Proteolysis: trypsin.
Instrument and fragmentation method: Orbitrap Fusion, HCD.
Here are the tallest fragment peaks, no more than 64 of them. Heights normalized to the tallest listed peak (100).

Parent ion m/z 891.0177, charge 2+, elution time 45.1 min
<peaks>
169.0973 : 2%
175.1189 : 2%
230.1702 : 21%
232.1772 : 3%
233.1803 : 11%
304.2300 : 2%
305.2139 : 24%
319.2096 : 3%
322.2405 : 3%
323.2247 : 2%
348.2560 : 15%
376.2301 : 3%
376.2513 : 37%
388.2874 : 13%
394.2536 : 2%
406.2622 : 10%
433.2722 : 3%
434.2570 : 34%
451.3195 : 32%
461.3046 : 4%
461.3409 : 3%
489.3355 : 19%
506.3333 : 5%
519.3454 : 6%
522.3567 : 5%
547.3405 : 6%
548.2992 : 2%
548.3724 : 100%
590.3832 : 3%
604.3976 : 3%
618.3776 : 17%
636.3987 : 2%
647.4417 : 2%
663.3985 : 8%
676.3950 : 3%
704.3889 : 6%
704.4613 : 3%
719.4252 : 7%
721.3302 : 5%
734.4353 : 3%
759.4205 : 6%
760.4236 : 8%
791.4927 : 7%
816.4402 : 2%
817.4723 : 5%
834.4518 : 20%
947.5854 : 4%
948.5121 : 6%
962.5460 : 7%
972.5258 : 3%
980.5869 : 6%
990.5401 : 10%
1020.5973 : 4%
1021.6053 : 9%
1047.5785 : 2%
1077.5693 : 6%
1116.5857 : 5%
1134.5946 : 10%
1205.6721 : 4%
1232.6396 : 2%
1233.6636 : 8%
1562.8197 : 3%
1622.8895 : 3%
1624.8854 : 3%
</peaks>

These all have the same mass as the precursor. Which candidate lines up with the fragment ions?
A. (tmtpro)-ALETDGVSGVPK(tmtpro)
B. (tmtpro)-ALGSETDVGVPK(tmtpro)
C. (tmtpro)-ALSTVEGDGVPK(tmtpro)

A
Matches (b and y ions) = 15 for A, 9 for B and 11 for C.

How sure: 0.99
Fragment annotation: [(305.2139, "tag ion"), (348.2560, "a1"), (376.2513, "b1"), (451.3195, "y1"), (461.3409, "a2"), (489.3355, "b2"), (548.3724, "y2"), (590.3832, "a3"), (618.3776, "b3"), (647.4417, "y3"), (704.4613, "y4"), (719.4252, "b4"), (791.4927, "y5"), (816.4402, "b5-H2O"), (834.4518, "b5"), (947.5854, "y7"), (962.5460, "a7"), (972.5258, "b7-H2O"), (990.5401, "b7"), (1077.5693, "b8"), (1116.5857, "b9-H2O"), (1134.5946, "b9"), (1205.6721, "a10"), (1233.6636, "b10")]